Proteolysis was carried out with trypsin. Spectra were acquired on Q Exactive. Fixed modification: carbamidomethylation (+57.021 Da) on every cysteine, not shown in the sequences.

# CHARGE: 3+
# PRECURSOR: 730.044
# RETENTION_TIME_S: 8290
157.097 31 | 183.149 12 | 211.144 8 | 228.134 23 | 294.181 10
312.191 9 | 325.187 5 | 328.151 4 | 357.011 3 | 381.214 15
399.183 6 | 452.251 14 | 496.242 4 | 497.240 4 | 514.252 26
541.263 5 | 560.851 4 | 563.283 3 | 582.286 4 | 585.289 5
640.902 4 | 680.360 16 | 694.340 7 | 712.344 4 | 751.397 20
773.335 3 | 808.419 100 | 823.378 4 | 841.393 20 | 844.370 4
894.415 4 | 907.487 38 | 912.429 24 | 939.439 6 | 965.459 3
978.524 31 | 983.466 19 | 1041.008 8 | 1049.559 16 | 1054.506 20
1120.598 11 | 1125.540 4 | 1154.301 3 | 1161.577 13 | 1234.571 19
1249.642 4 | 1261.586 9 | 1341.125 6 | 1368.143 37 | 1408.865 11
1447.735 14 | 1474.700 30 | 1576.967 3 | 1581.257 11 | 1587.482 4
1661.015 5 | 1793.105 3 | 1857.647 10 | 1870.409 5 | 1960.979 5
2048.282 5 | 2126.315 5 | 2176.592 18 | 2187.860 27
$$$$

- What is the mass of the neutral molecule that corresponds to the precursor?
  2187.110 Da; that is (m/z − 1.00728) times 3.

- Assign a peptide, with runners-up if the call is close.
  {"[Carbamyl]-LAPITSDPTEAAAVGAVEASFK": "90%"}

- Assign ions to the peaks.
  157.10 (b(1)) | 183.15 (int(PI-CO)) | 211.14 (int(PI)) | 228.13 (b(2)) | 294.18 (y(2)) | 312.19 (int(PIT)) | 325.19 (b(3)) | 328.15 (int(PTE)) | 381.21 (y(3)) | 452.25 (y(4)) | 514.25 (int(PITSD)) | 541.26 (int(PTEAAA)) | 563.28 (y(5)-H2O) | 680.36 (y(6)) | 751.40 (y(7)) | 808.42 (y(8)) | 907.49 (y(9)) | 978.52 (y(10)) | 1049.56 (y(11)) | 1120.60 (y(12)) | 1249.64 (y(13)) | 1447.74 (y(15)) | 1960.98 (y(20))

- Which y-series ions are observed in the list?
  y2, y3, y4, y6, y7, y8, y9, y10, y11, y12, y13, y15 and y20.